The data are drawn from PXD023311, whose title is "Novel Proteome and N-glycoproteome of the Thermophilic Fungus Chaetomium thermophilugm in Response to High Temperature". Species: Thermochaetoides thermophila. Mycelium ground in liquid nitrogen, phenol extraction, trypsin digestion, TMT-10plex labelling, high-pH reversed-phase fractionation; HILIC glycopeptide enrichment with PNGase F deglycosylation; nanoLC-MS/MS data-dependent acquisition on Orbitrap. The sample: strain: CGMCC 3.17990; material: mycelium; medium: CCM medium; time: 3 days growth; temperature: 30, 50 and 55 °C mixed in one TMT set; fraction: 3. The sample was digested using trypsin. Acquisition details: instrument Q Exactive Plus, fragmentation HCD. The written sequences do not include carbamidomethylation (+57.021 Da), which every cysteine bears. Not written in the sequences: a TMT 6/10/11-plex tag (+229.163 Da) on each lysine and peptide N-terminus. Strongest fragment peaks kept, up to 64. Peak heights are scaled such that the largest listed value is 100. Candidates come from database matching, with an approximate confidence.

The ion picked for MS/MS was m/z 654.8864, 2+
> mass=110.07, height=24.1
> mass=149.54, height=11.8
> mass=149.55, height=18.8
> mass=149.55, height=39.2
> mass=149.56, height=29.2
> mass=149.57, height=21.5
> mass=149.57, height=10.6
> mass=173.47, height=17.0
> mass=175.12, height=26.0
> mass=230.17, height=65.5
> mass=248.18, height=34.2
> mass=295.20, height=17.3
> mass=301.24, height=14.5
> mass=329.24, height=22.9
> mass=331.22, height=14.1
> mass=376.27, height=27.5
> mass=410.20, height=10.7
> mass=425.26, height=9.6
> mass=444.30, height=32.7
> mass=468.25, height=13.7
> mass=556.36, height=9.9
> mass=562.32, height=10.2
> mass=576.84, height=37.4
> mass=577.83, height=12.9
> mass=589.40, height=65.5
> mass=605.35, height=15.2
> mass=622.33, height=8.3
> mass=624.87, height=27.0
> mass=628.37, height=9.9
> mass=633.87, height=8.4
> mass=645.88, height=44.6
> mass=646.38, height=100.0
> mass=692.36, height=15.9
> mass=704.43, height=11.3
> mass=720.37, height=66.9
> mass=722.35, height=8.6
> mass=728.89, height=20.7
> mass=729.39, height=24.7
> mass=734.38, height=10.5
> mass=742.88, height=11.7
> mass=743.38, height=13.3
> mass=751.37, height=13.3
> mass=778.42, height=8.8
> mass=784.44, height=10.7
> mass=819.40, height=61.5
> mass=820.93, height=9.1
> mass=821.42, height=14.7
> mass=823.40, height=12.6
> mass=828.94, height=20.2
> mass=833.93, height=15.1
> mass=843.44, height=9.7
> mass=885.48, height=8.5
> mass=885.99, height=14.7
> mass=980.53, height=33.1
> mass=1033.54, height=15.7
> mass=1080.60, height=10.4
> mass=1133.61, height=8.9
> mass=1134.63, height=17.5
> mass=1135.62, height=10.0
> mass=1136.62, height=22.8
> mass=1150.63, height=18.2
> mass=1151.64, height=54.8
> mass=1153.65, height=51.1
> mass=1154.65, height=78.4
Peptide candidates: {"VFEDGKR": "80%", "something else": "20%"}
Observed mass: 1307.758 Da
Peak identities:
175.12	y1
589.40	y3
704.43	y4
980.53	y6
329.24	b1
605.35	b3
720.37	b4
301.24	a1
645.88	p-H2O++
646.38	p-NH3++
230.17	intact tag